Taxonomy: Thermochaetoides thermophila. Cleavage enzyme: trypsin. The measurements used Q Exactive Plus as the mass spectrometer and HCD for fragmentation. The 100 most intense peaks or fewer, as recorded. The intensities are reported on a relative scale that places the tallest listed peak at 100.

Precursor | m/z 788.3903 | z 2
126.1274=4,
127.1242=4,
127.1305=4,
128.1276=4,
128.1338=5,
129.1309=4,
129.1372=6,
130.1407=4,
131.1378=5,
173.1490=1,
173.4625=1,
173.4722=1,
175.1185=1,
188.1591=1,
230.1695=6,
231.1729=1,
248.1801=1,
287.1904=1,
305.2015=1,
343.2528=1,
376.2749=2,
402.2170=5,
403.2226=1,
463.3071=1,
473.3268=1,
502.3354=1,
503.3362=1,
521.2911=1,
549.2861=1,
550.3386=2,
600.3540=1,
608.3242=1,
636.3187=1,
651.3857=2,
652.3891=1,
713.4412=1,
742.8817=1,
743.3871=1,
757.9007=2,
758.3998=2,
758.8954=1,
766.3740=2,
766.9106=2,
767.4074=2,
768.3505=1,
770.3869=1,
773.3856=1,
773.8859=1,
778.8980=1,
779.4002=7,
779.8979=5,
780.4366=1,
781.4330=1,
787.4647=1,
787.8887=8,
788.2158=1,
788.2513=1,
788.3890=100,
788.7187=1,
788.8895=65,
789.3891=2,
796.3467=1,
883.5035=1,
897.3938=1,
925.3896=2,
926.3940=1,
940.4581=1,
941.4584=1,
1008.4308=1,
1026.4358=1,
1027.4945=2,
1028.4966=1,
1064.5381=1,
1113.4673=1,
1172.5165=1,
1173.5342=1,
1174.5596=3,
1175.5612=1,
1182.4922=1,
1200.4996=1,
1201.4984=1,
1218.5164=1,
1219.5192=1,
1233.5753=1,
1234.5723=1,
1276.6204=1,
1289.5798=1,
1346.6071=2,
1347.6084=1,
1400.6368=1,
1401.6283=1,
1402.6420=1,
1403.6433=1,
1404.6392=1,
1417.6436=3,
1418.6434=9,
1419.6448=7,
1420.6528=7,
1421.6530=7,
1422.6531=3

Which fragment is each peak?
- y1+, 376.2749
- y2+, 463.3071
- y3+, 550.3386
- y4+, 651.3857
- y6+, 940.4581
- y7+, 1027.4945
- y8+, 1174.5596
- y9+, 1289.5798
- b1+, 287.1904
- b2+, 402.2170
- b3+, 549.2861
- b4+, 636.3187
- b5+, 796.3467
- b6+, 925.3896
- b7+, 1026.4358
- b8+, 1113.4673
- b9+, 1200.4996
- b7-H2O+, 1008.4308
- b9-H2O+, 1182.4922
- a3+, 521.2911
- a4+, 608.3242
- a5+, 768.3505
- a6+, 897.3938
- p++, 788.3890
- whole tag, 230.1695
- reporter ion, 126.1274
- reporter ion, 127.1242
- reporter ion, 127.1305
- reporter ion, 128.1276
- reporter ion, 128.1338
- reporter ion, 129.1309
- reporter ion, 129.1372
- reporter ion, 130.1407
- reporter ion, 131.1378
- whole tag isotope, 231.1729
- b2+ isotope, 403.2226
- y4+ isotope, 652.3891
- p++ isotope, 788.8895
- p++ 2nd isotope, 789.3891
- b6+ isotope, 926.3940
- y6+ isotope, 941.4584
- y7+ isotope, 1028.4966
- y8+ isotope, 1175.5612
- b9+ isotope, 1201.4984

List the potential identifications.
[TMT6plex]-GDFSC[Carbamidomethyl]ETSSK[TMT6plex]
Posterior probability: 99%
Other candidates: -

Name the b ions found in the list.
b1, b2, b3, b4, b5, b6, b7, b8 and b9.

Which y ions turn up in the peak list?
y1, y2, y3, y4, y6, y7, y8 and y9.